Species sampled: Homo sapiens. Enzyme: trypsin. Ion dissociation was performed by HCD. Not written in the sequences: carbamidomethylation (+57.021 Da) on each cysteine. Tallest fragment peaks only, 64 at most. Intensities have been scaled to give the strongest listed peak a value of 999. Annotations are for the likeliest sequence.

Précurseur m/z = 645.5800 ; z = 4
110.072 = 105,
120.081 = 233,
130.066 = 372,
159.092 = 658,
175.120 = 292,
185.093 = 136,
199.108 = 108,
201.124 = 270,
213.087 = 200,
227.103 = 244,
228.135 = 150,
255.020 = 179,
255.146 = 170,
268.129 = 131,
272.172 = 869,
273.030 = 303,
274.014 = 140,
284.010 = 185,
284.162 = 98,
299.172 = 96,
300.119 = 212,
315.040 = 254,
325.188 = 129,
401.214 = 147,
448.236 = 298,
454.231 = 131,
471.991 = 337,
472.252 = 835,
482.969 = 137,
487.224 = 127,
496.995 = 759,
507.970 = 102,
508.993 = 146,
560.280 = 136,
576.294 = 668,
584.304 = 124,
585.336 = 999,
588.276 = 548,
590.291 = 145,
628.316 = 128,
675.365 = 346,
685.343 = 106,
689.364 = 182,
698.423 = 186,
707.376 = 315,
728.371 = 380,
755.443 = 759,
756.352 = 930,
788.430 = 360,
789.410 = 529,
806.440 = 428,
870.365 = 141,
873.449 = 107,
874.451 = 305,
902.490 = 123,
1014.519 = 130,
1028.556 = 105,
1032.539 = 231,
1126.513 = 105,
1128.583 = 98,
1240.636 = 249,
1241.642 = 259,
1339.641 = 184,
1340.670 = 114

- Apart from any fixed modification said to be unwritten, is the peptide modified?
  No, nothing to report.

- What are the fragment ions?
  175.12 [y(1) +R], 272.17 [y(2) +P], 401.21 [y(3) +E], 472.25 [y(4) +A], 585.34 [y(5) +I], 698.42 [y(6) +I], 755.44 [y(7) +G], 1028.56 [y(9) +SW], 1240.64 [y(11) +PD], 487.22 [b(4)], 588.28 [b(5) +T], 255.15 [y(2)-NH3], 560.28 [a(5)], 299.17 [internal QGL], 300.12 [internal PDS], 454.23 [internal PAPST], 584.30 [internal PSTQGL], 159.09 [imm. W], 1241.64 [y(11) 13C]

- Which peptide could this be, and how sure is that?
  1. RESNTPAPSTQGLPDSWGIIAEPR - confident
Probable co-eluting peptide: EVLEHVVPELNVQCLR [z=3] - 448.24 [y(3)], 576.29 [y(4)], 675.37 [y(5)], 707.38 [b(6)], 789.41 [y(6)], 806.44 [b(7)], 902.49 [y(7)], 1032.54 [b(9)], 1128.58 [y(9)]